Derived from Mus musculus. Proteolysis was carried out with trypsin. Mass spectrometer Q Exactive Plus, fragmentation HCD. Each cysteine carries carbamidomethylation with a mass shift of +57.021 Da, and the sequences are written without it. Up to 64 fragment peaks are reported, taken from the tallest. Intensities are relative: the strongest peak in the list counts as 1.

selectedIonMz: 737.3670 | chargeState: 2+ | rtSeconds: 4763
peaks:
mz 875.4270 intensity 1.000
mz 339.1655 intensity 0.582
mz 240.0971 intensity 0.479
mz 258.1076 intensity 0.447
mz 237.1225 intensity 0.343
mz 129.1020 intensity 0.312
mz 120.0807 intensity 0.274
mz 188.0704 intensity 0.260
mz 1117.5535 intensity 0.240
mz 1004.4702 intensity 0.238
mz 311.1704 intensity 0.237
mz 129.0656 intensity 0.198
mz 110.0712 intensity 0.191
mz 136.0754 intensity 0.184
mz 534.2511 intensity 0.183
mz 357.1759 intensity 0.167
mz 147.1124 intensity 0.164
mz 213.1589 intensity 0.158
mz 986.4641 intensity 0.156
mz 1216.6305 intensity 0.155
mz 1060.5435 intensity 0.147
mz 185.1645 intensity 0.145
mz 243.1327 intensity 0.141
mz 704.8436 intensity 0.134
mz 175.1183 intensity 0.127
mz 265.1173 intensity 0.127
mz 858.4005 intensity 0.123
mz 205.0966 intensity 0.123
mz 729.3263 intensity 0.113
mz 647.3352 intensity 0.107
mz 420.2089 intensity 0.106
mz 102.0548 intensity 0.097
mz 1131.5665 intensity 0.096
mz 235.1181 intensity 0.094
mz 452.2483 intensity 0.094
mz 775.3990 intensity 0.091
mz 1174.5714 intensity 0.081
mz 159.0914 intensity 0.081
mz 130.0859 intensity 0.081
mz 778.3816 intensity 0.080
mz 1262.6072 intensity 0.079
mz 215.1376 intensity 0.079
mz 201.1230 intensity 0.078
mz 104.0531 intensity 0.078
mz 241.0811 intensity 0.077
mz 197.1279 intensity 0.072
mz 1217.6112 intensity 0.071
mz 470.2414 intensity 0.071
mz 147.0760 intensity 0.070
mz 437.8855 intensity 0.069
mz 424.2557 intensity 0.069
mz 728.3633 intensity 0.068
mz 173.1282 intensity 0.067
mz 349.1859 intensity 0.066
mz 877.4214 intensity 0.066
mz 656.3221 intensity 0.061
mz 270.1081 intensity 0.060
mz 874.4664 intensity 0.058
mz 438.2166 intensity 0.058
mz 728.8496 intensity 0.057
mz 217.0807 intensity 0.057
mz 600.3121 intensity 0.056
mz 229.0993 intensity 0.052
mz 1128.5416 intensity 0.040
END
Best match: EQVLEPMLNGTDK, very strong
Mass error: +0.9 ppm
Bonds covered: 9 of 12
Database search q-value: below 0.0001
Protein match: DNA topoisomerase 2-beta (Top2b, Q64511)
Location: 946-958
Organism: Mus musculus
Order not shown by the fragments: E1-Q2, G10-D12
Fragment matches:
a1 102.0548
imm(M) 104.0531
y1-H2O 129.1020
y1-NH3 130.0859
y1 147.1124
int VL-CO 185.1645
int VL 213.1589
int LE-CO 215.1376
int TD 217.0807
int PM 229.0993
b2-H2O 240.0971
b2-NH3 241.0811
int LE 243.1327
b2 258.1076
b3-H2O 339.1655
b3 357.1759
y4 420.2089
y8 2+ 438.2166
b4-H2O 452.2483
y5 534.2511
y6 647.3352
p-H2O 2+ 728.3633
p-NH3 2+ 728.8496
y7 778.3816
y8-NH3 858.4005
y8 875.4270
y9-H2O 986.4641
y9 1004.4702
y10 1117.5535
y11 1216.6305